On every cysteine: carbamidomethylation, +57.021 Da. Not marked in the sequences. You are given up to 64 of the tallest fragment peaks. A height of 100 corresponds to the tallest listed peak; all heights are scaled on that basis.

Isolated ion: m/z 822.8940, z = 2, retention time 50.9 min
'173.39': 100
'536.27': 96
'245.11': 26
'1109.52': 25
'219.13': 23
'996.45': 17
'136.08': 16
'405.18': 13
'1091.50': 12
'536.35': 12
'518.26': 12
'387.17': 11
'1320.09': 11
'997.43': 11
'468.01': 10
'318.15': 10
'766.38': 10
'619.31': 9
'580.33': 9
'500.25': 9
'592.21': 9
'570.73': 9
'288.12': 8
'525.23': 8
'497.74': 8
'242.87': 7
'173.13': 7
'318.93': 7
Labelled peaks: y2+ +SL (219.13), y5+ +PGY (536.27), b3+ +TEG (288.12), b6+ +LFA (619.31), b7+ +F (766.38), b10+ +DDI (1109.52), y5-H2O+ (518.26), b10-H2O+ (1091.50), int PGY (318.15), int PGYS (405.18), immonium Y (136.08)
Best hit: TEGLFAFDDIPGYSL [probable, 90%]
Elemental formula: C77H109N15O25
Calculated mass: 1643.7719 Da
Precursor mass error: +0.9 ppm
Bond coverage: 5 of 14
Protein's organism: Ferrimicrobium acidiphilum
Precursor neutral mass: 1643.773 Da

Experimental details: Sample source (organism): Ferrimicrobium acidiphilum DSM 19497. The protein sample was treated with trypsin for digestion. The instrument was Orbitrap Fusion, and the fragmentation method was HCD.